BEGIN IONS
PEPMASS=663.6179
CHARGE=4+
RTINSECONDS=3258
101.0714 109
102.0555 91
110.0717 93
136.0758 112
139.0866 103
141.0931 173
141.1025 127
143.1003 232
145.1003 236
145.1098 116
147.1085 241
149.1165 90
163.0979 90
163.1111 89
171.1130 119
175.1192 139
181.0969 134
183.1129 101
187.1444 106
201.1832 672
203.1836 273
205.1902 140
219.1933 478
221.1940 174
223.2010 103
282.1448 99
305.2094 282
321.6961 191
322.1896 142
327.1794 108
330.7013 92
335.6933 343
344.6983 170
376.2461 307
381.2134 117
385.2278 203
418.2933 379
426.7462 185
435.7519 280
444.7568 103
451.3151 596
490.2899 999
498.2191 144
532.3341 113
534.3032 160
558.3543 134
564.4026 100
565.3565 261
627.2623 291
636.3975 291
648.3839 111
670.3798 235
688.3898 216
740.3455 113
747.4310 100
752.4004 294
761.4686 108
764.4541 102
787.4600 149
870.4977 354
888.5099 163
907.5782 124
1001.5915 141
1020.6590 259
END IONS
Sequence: (itraq8)-ANPTVTLFPPSSEELQANK(itraq8)
Estimated probability: 99%
Modifications: an iTRAQ 8-plex tag on the N-terminus and an iTRAQ 8-plex tag on K19
Precursor error: -0.1 ppm
Matched intensity: 40%
Bond coverage: 11 of 18
Order not shown by the fragments: P3-T4, P9-L15
Explained peaks: b2+ (490.2899), y1+ (451.3151), b6-H2O+ (870.4977), b1+ (376.2461), y11++ (752.4004), internal PPSSEE (627.2623), y3+ (636.3975), intact tag (305.2094), y2+ (565.3565), b4-H2O+ (670.3798), b4+ (688.3898), b6+ (888.5099), b5+ (787.4600), internal PPSSE (498.2191), b7+ (1001.5915), immonium Q (101.0714), y4+ (764.4541), y4-NH3+ (747.4310), internal PPS (282.1448), immonium E (102.0555)

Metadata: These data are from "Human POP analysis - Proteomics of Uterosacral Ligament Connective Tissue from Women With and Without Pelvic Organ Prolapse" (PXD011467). The sample was obtained from Homo sapiens. The sample: material: uterosacral ligament connective tissue. Digestion of the proteins employed trypsin. Spectra were acquired on Q Exactive.